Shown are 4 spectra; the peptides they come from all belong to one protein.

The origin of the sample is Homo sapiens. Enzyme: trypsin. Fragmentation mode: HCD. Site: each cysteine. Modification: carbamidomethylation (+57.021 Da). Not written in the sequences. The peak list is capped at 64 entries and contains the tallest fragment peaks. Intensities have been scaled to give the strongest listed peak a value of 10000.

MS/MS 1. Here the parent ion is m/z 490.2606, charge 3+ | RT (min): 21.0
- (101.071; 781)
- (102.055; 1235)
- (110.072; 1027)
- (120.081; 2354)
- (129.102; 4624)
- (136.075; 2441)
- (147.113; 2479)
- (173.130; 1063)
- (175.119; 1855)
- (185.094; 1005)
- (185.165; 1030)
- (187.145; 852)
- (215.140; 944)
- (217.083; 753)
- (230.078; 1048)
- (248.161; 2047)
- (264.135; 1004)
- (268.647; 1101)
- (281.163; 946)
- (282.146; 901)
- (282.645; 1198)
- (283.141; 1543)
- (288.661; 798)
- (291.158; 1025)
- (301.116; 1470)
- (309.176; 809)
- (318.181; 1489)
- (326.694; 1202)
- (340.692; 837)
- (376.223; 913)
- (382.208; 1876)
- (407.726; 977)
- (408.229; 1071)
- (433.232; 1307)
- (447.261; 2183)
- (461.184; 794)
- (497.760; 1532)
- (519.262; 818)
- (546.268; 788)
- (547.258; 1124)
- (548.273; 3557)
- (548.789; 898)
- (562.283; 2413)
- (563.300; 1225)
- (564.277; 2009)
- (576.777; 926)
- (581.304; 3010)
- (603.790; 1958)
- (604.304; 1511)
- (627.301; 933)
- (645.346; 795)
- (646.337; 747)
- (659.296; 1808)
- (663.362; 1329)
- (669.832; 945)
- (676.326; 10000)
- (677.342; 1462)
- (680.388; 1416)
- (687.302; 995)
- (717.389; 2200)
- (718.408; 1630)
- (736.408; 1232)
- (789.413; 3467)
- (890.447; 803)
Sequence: (ac)-QKPANVLNDAQTK - 99%
Ion assignments:
mz,ion
147.113,y1
248.161,y2
376.223,y3
447.261,y4
562.283,y5
676.326,y6
789.413,y7
581.304,b5
291.158,b5^2
340.692,b6^2
129.102,y1-H2O
659.296,y6-NH3
281.163,b2-H2O
282.146,b2-NH3
563.300,b5-H2O
564.277,b5-NH3
282.645,b5-NH3^2
283.141,internal PAN
301.116,internal NDA
382.208,internal PANV
101.071,Imm-Q

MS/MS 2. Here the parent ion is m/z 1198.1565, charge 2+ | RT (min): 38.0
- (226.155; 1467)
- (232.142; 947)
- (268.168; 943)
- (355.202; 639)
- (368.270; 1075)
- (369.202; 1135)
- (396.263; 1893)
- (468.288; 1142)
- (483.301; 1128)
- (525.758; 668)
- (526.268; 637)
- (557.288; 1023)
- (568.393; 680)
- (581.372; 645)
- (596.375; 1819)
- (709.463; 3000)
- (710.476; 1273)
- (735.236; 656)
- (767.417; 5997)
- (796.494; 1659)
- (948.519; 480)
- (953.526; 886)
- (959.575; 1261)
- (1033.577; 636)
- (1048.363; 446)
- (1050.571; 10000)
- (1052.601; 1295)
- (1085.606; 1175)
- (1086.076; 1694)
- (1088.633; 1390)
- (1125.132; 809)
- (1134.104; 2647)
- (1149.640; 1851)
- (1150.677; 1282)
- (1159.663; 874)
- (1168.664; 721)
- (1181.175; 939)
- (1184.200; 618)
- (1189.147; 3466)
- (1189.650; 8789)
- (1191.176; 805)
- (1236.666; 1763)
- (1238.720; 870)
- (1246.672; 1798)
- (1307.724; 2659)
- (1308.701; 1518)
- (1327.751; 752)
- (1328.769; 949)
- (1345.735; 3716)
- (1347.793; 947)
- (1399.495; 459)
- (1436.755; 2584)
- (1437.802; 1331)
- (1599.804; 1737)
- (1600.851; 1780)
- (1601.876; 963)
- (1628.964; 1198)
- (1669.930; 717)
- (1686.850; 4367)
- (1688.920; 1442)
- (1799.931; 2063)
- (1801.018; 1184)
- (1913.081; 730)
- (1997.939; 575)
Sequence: KPGISLLSYEASVPSVPISTHGR - 99%
Ion assignments:
mz,ion
232.142,y2
369.202,y3
557.288,y5
767.417,y7
953.526,y9
1050.571,y10
1149.640,y11
1236.666,y12
1307.724,y13
1436.755,y14
1599.804,y15
1686.850,y16
1799.931,y17
1134.104,y22^2
226.155,b2
396.263,b4
483.301,b5
596.375,b6
709.463,b7
796.494,b8
959.575,b9
1246.672,b12
1345.735,b13
1327.751,b13-H2O
1189.147,precursor-H2O^2
1189.650,precursor-NH3^2
268.168,internal PGI
355.202,internal PGIS
581.372,internal PGISLL

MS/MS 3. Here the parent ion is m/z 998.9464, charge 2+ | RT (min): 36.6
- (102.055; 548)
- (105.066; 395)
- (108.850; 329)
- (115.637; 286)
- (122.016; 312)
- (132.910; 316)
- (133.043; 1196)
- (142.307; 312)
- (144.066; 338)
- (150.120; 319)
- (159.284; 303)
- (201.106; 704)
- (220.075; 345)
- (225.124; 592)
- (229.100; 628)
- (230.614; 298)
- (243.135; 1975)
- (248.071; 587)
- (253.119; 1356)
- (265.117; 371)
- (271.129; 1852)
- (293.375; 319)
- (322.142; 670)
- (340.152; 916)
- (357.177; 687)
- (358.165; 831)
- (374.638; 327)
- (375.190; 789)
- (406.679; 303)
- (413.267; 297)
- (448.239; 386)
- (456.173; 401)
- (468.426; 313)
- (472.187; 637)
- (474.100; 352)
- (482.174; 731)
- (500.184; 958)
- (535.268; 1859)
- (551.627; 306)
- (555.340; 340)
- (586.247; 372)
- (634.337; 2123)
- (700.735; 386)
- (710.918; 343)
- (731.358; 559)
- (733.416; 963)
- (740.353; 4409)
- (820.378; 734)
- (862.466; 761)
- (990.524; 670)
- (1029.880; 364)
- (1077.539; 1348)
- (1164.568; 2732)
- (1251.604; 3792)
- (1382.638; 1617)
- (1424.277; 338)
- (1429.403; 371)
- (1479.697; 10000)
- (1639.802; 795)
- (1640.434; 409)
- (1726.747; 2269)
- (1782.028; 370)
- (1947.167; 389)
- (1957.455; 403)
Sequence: (ac)-EVSCPMSSSQEVVSCLR - 99%
Ion assignments:
mz,ion
448.239,y3
535.268,y4
634.337,y5
733.416,y6
1077.539,y9
1164.568,y10
1251.604,y11
1382.638,y12
1479.697,y13
740.353,y13^2
820.378,y14^2
1726.747,y15
271.129,b2
358.165,b3
731.358,y13-H2O^2
253.119,b2-H2O
340.152,b3-H2O
500.184,b4-H2O
144.066,a1
243.135,a2
201.106,internal PM-CO
220.075,internal SC-CO
229.100,internal PM
248.071,internal SC
357.177,internal QEV
102.055,Imm-E
133.043,Imm-C(cam)

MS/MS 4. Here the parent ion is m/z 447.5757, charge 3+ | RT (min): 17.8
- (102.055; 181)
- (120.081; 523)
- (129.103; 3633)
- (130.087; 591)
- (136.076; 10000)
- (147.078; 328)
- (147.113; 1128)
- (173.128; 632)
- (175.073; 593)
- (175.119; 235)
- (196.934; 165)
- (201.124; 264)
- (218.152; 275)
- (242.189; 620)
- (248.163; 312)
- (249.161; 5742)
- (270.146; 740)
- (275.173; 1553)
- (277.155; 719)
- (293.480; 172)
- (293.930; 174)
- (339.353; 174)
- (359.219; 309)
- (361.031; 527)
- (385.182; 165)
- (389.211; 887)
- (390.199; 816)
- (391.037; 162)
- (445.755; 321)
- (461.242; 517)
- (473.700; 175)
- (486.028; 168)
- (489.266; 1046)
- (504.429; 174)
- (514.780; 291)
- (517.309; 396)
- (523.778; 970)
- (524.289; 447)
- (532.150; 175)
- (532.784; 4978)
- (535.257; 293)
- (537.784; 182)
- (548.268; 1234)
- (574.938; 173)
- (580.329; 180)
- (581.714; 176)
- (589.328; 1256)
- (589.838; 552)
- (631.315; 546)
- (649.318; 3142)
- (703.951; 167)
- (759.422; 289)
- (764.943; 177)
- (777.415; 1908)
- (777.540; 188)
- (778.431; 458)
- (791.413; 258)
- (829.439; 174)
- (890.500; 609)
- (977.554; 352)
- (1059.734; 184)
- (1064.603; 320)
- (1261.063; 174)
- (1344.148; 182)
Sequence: YISSLKTSADGAK - 99%
Ion assignments:
mz,ion
147.113,y1
218.152,y2
275.173,y3
390.199,y4
461.242,y5
548.268,y6
649.318,y7
777.415,y8
389.211,y8^2
890.500,y9
445.755,y9^2
489.266,y10^2
532.784,y11^2
589.328,y12^2
277.155,b2
129.103,y1-H2O
130.087,y1-NH3
201.124,y2-NH3
631.315,y7-H2O
523.778,y11-H2O^2
580.329,y12-H2O^2
249.161,a2
147.078,internal SS-CO
175.073,internal SS
242.189,internal LK
136.076,Imm-Y

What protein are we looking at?
Thyroglobulin (TG, P01266).